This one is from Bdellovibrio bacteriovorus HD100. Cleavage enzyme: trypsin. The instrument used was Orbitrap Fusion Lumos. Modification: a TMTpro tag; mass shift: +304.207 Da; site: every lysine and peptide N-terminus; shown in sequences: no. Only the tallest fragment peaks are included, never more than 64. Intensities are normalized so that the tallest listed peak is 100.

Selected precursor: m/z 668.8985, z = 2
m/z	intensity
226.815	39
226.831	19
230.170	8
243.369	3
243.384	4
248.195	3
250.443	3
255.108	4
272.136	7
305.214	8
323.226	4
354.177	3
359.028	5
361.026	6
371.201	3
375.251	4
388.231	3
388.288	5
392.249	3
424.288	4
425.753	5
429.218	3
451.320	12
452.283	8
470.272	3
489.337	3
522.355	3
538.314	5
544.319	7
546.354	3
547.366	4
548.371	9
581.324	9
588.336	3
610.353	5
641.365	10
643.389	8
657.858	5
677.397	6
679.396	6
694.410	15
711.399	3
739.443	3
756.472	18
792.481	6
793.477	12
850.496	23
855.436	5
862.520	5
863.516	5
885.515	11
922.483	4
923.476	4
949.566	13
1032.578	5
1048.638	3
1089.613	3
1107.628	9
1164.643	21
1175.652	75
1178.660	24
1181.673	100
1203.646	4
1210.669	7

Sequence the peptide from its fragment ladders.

The neutral mass calculated from the precursor m/z 668.8985 and charge 2+ is 1335.782 Da.

Reading the y ions from the C-terminus, with water plus a proton (19.018) as the start:
y ion 388.231: +369.213 = an unresolved gap
y ion 544.319: +156.088 = a gap that may be R, or G + V (this step gives no order)
y ion 643.389: +99.070 = V
y ion 756.472: +113.083 = L/I
y ion 885.515: +129.043 = E
From the last y ion to the whole peptide (MH+): 451.27 = F with the terminal +304.21

Starting from a proton (1.007), the b series reads from the N-terminus:
b1 452.283: +451.276 = F with the terminal +304.21
b2 581.324: +129.041 = E
b3 694.410: +113.086 = L/I
b4 793.477: +99.067 = V
b5 850.496: +57.019 = G
b6 949.566: +99.070 = V
b7 1048.638: +99.072 = V
Delta mass, final b ion to full peptide (MH+ minus water): 270.14 = a gap that may be N + R (this step gives no order)

That gives FELVGVV(270.14 Da); these steps do not settle the rest. L stands for leucine or isoleucine, which have the same mass.

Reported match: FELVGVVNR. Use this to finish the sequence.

Gap 270.14 -> NR (270.144)
Total: 1335.784 Da calculated, 1335.782 Da from the precursor.

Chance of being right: 0.99
Annotated peaks: 272.136 y2-17 | 305.214 tag ion | 371.201 y3-17 | 388.231 y3 | 424.288 a1 | 452.283 b1 | 470.272 y4-17 | 544.319 y5 | 581.324 b2 | 643.389 y6 | 694.410 b3 | 739.443 y7-17 | 756.472 y7 | 793.477 b4 | 850.496 b5 | 885.515 y8 | 949.566 b6 | 1048.638 b7